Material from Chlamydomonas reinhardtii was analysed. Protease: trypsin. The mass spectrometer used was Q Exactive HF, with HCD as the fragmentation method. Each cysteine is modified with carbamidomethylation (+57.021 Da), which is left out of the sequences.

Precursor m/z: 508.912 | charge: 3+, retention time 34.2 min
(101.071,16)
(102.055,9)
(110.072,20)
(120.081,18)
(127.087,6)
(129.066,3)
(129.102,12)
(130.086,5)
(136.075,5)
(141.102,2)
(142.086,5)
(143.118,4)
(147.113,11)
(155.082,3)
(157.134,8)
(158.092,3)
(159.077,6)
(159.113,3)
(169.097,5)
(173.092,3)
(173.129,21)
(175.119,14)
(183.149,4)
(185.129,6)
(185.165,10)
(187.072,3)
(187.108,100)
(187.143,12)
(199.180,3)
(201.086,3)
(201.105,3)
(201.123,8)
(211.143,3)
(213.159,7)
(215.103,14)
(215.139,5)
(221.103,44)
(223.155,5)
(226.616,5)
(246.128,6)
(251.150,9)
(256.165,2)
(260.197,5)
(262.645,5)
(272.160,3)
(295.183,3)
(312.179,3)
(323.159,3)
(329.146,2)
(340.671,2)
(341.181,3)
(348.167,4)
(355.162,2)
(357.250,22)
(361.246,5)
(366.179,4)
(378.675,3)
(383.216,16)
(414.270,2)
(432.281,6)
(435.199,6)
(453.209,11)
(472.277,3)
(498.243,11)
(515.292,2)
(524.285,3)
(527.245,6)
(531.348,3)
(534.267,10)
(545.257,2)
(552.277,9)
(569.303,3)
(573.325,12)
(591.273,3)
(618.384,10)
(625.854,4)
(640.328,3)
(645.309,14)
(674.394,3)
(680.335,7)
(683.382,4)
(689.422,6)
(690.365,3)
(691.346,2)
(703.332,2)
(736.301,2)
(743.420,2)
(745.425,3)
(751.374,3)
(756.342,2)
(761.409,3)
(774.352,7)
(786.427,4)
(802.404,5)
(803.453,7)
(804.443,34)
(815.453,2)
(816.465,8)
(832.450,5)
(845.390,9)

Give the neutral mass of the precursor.
1523.714 Da, obtained as 3 × (m/z − 1.00728).

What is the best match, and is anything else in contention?
HLDSVQAEFDAHR, 0.99

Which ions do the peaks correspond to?
110.072 H immonium, 120.081 F immonium, 101.071 Q immonium, 383.216 y3, 645.309 y5, 175.119 y1, 453.209 b4, 498.243 y4, 534.267 b5-H2O, 552.277 b5, 251.150 b2, 845.390 y7, 102.055 E immonium, 774.352 y6, 680.335 b6, 435.199 b4-H2O, 223.155 a2, 366.179 b3, 348.167 b3-H2O, 312.179 y2, 751.374 b7, 524.285 a5, 158.092 y1-NH3, 378.675 y6-H2O^2, 323.159 y5^2, 756.342 y6-H2O, 340.671 b6^2, 329.146 internal QAE

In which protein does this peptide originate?
Cytoplasmic dynein 2 heavy chain 1 (DHC1B, Q9SMH5), residues 501 to 513 (shared; other genes: 1).

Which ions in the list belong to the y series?
y1, y2, y3, y4, y5, y6 and y7.

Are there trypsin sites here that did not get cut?
It has none.